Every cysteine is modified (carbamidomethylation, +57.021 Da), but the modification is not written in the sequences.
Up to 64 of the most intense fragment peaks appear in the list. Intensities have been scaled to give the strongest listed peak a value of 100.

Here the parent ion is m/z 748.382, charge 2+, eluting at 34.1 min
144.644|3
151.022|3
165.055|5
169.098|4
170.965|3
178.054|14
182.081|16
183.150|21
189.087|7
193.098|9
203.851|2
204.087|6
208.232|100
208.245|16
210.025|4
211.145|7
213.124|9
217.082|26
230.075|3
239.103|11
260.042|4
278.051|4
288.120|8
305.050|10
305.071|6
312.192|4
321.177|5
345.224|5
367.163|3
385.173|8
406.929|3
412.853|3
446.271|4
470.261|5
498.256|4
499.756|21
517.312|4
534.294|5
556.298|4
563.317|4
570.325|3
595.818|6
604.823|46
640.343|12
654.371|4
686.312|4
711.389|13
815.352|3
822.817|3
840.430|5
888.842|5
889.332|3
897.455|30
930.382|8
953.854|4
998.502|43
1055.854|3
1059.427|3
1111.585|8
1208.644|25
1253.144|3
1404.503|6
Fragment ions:
169.098	internal AP
183.150	internal PI-CO
189.087	a(2)+
211.145	internal PI
217.082	b(2)+
288.120	b(3)+
312.192	internal PIT
345.224	y(3)+
367.163	b(4)-H2O+
385.173	b(4)+
446.271	y(4)+
470.261	a(5)+
498.256	b(5)+
499.756	y(10)++
517.312	y(5)+
556.298	y(11)++
595.818	y(12)-H2O++
604.823	y(12)++
640.343	y(13)++
654.371	y(6)+
711.389	y(7)+
840.430	y(8)+
897.455	y(9)+
998.502	y(10)+
1111.585	y(11)+
1208.644	y(12)+
Peptide: SEAPITGEGHATGIR
Certainty: 99%
Other candidates: nothing close
Mods: none; Chemical formula: C62H102N20O23; Calculated mass: 1494.7427 Da; Bonds covered: 11 of 14; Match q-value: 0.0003; Protein: Seizure protein 6 (Sez6, Q7TSK2); Measured neutral mass: 1494.749 Da; Specificity: one end was not made by the enzyme; Stretches of unproven order: S1-E2, G13-R15

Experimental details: The analysed material came from Mus musculus. The protease here was trypsin. Instrument = Q Exactive HF; fragmentation = HCD.